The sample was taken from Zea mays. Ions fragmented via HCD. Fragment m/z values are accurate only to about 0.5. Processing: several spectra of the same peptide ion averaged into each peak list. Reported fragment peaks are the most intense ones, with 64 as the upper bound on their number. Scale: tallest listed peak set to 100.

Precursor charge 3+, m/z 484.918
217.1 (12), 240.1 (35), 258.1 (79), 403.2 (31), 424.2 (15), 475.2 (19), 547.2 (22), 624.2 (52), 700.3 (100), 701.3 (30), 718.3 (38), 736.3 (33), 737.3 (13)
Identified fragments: no ion series assigned
What it could be: unassigned